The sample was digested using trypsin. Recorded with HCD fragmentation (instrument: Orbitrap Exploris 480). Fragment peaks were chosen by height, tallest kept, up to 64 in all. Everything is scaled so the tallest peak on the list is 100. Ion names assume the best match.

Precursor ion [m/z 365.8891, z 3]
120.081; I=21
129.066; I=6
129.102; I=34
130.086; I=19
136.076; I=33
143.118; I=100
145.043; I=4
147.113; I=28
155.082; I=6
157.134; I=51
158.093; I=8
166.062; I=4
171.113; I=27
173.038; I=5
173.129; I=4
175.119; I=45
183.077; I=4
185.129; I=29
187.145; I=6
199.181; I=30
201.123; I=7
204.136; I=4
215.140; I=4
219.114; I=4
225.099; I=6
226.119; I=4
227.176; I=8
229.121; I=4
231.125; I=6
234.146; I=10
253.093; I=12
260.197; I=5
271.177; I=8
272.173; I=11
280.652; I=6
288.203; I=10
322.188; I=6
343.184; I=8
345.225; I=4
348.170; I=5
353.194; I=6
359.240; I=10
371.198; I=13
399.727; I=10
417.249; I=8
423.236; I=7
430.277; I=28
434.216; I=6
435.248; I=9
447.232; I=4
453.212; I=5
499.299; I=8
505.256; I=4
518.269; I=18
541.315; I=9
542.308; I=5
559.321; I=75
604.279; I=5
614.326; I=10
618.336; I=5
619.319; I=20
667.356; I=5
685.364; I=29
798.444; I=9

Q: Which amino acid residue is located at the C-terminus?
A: Lysine, written K.

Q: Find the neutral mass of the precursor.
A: Evaluating 3 × (m/z − 1.00728) gives 1094.645 Da.

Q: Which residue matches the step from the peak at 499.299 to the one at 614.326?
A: Taking the difference yields 115.027, in agreement with aspartate (D), residue mass 115.027.

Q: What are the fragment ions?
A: 147.113: y1 +K, 234.146: y2 +S, 499.299: y4 +KH, 614.326: y5 +D, 685.364: y6 +A, 343.184: y6²⁺, 798.444: y7 +L, 399.727: y7²⁺, 435.248: y8²⁺ +A, 227.176: b2 +LL, 129.102: y1-H2O, 130.086: y1-NH3, 353.194: y3-H2O, 667.356: y6-H2O, 199.181: a2

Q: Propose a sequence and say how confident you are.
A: LLALADKHSK
How sure: almost certain, 99%

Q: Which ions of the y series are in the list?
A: y1, y2, y4, y5, y6, y7 and y8.